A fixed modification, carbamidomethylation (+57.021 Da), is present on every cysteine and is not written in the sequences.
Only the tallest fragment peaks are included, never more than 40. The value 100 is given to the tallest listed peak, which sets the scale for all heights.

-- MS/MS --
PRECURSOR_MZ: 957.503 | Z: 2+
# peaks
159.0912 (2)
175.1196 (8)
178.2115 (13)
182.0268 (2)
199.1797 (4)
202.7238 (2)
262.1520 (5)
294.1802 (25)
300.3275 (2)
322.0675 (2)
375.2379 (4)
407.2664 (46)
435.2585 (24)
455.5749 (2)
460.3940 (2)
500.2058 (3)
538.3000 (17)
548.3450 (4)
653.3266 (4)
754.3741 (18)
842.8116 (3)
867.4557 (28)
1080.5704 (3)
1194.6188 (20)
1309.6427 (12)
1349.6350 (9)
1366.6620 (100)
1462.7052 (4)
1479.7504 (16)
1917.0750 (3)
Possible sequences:
1. (pyro)-QPLLLGDNNVLTDYLSR	0.99
Mods: cyclisation to pyroglutamate on the N-terminus
Calculated monoisotopic mass: 1912.9894 Da
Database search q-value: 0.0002
Source protein: Protein TEX261 (LOC113505610, A0A7E5WTM8)
Organism: Trichoplusia ni
Stretches of unproven order: Q1-L4, N9-V10
Fragment matches:
mz,ion
1366.6620,y12
407.2664,a4
867.4557,y7
294.1802,a3
435.2585,b4
1194.6188,y10
754.3741,y6
538.3000,y4
1479.7504,y13
1309.6427,y11
1349.6350,y12-NH3
175.1196,y1
262.1520,y2
653.3266,y5
548.3450,b5
375.2379,y3
1080.5704,y9

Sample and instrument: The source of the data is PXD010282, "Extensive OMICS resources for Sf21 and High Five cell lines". Species listed for the study: Spodoptera frugiperda and Trichoplusia ni. The sample: strain: High Five; material: cells; extract: tryptic peptides, high pH reversed-phase prefractionated; method: MaxQuant Andromeda peak list, HCD FTMS. Peptides were generated by digestion with trypsin. These are deconvoluted peaks, so an ion of higher charge, the precursor included, can appear at its 1+ m/z.